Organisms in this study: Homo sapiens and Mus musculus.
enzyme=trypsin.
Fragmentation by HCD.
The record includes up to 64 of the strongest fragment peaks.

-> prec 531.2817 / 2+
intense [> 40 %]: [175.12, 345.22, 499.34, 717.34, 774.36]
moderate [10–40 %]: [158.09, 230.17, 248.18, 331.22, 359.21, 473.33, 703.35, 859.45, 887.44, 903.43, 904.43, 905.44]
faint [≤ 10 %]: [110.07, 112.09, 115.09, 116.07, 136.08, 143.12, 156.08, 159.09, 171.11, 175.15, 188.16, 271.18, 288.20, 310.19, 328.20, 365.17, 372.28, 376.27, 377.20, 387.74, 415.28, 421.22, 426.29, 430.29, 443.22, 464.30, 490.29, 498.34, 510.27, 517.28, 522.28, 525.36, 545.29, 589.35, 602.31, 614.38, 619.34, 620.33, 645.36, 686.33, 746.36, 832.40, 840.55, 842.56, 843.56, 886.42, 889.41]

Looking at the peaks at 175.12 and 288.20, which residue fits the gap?
Measured gap 113.08 versus residue mass 113.08: a match to leucine or isoleucine (L/I).

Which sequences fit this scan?
[TMT6plex]-EWGDGIR, probability 99%

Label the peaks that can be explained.
y(1) 175.12, y(2) 288.20, y(3) 345.22, y(5) 517.28, y(6) 703.35, b(1) 359.21, b(2) 545.29, b(3) 602.31, b(4) 717.34, b(5) 774.36, y(1)-NH3 158.09, y(2)-NH3 271.18, y(3)-NH3 328.20, y(4)-NH3 443.22, y(6)-NH3 686.33, a(1) 331.22, a(5) 746.36, precursor-H2O 2+ 522.28, int. GI-CO 143.12, int. GI 171.11, R-NH3 immonium 112.09, W immonium 159.09, cleaved tag 230.17

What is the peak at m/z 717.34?
The ion b(4) accounts for m/z 717.34: the first 4 residues (EWGD), charge 1+.